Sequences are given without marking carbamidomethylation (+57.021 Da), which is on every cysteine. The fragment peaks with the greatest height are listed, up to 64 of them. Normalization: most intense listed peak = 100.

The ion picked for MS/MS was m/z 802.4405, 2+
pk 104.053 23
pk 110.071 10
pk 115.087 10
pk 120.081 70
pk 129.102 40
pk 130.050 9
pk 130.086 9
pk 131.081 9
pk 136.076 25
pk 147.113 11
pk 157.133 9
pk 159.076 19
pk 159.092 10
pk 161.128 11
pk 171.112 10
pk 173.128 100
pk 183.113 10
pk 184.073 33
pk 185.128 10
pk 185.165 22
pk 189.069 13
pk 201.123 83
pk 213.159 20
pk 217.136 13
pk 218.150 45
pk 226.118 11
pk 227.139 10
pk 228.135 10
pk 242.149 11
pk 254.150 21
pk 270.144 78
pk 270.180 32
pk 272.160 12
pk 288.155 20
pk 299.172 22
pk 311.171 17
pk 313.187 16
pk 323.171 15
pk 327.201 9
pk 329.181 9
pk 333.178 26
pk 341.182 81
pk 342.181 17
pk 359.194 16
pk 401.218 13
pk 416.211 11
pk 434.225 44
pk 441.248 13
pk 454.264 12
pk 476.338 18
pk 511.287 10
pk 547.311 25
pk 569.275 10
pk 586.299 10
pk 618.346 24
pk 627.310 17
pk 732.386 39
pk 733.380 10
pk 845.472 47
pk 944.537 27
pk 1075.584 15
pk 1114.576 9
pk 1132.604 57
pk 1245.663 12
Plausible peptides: not identified

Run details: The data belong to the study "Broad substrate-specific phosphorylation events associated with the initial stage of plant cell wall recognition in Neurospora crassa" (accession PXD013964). Taxon: Neurospora crassa. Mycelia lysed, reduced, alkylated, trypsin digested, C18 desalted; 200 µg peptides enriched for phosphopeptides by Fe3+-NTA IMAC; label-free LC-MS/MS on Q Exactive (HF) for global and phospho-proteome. Peptides were produced with trypsin as the protease.